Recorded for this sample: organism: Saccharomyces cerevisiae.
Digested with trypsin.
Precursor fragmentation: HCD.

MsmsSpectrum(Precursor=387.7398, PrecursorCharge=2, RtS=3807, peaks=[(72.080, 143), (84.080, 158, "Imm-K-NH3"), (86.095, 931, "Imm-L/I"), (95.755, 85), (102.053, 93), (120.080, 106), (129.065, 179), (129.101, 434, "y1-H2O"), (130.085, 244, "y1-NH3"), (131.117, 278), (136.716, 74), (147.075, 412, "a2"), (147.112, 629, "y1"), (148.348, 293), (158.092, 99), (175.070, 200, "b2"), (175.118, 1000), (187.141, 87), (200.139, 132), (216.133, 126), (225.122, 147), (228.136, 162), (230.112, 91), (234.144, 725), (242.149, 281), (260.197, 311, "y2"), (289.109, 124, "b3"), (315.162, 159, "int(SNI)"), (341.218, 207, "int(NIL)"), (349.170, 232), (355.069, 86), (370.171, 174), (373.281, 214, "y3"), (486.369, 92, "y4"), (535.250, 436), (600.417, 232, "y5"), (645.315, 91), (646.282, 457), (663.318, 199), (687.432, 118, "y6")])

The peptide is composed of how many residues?
Length: 7 residues.

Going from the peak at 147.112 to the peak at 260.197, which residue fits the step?
Gap of 113.085 observed, consistent with residue mass 113.084 for leucine or isoleucine (L/I).

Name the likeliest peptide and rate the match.
SSNILIK (99%)

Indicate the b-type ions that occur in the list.
b2 and b3.

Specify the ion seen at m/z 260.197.
The annotation at m/z 260.197 is y2, which stands for the last 2 residues (IK), charge 1+.

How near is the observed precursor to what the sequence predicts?
The theoretical m/z is 387.7396, which gives an error of +0.4 ppm.

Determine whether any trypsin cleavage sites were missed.
Missed sites: 0.